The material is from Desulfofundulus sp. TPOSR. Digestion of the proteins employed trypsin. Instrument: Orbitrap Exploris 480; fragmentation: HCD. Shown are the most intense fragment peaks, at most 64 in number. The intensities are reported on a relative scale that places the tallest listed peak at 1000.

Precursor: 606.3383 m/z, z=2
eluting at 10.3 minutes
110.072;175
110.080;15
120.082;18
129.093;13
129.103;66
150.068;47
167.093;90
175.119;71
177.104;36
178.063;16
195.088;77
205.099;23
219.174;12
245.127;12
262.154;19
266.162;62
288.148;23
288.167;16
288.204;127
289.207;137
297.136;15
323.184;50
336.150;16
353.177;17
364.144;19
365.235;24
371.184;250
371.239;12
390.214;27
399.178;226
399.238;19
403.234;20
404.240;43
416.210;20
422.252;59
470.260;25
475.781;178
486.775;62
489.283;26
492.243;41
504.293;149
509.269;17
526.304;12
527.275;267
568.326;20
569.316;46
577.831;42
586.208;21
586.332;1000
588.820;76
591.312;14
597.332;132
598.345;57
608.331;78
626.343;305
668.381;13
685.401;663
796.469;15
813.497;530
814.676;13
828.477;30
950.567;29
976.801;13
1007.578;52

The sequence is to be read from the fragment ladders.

Precursor (2+) at m/z 606.3383: neutral mass 1210.662 Da.

Beginning at water plus a proton (19.018), read the y ions from the C-terminus:
y1 175.119: +156.101 = R
y2 262.154: +87.035 = S
y3 390.214: +128.060 = Q
y4 489.283: +99.069 = V
y5 586.332: +97.049 = P
y6 685.401: +99.069 = V
y7 813.497: +128.096 = K
y9 1007.578: +194.081 = a gap consistent with G + H
Step from the final y ion to the whole peptide (MH+): 204.09 = a gap consistent with F + G

Reading from the N-terminal end, the b series starts at a proton (1.007):
b2 205.099: +204.092 = a gap consistent with F + G
b4 399.178: +194.079 = a gap consistent with G + H
b5 527.275: +128.097 = K
b6 626.343: +99.068 = V

That gives <204.092><194.079>KVPVQSR; these steps do not settle the rest.

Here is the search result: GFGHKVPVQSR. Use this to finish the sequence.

Gap 204.092 -> GF (204.090)
Gap 194.079 -> GH (194.080)
The whole peptide comes to 1210.657 Da, against 1210.662 measured.

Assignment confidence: 99%
Peak assignments:
y1: 175.119
y2: 262.154
y3: 390.214
y4: 489.283
y5: 586.332
y6: 685.401
y7: 813.497
y8++: 475.781
y9: 1007.578
y9++: 504.293
y10++: 577.831
b2: 205.099
b4: 399.178
b5: 527.275
b6: 626.343
y2-NH3: 245.127
y5-H2O: 568.326
y6-NH3: 668.381
y7-NH3: 796.469
y10-NH3++: 569.316
b5-H2O: 509.269
b6-H2O: 608.331
a2: 177.104
a4: 371.184
a6: 598.345
prec-H2O++: 597.332
internal-GH-CO: 167.093
internal-GH: 195.088
internal-HK: 266.162
internal-GHK: 323.184
internal-GHKV: 422.252
imm. H: 110.072
imm. F: 120.082